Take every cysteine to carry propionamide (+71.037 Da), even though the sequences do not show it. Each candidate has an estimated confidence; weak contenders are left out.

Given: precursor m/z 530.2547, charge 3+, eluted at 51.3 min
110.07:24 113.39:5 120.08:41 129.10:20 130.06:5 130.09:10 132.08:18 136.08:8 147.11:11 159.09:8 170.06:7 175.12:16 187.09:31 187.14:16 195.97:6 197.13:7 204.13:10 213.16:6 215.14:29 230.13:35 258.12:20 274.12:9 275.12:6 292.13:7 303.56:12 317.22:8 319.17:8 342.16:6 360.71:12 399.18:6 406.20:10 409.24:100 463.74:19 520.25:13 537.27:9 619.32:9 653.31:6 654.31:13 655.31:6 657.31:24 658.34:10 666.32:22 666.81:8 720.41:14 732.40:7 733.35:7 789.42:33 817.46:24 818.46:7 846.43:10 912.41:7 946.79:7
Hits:
1. AWEEFHGLVNSSGR - 99%
Modifications: none | Formula: C70H101N21O22 | Error: -0.5 ppm | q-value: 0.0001 | Protein's organism: Bos taurus | Measured neutral mass: 1587.742 Da
Peak identities: y1 at 175.12, y3 at 319.17, y4 at 406.20, y5 at 520.25, y6 at 619.32, y7 at 732.40, y8 at 789.42, y9(2+) at 463.74, y10(2+) at 537.27, y12(2+) at 666.32, b2 at 258.12, y12-18(2+) at 657.31, a2 at 230.13, immonium H at 110.07, immonium F at 120.08, immonium W at 159.09

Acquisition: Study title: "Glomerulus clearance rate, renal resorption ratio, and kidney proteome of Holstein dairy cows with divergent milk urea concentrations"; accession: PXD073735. Species of origin: Bos taurus. Sample conditions: strain: German Holstein; material: kidney cortex and medulla; medium: total mixed ration, 15% crude protein. Protein digestion was performed with trypsin. Tandem mass spectra were obtained on Q Exactive HF.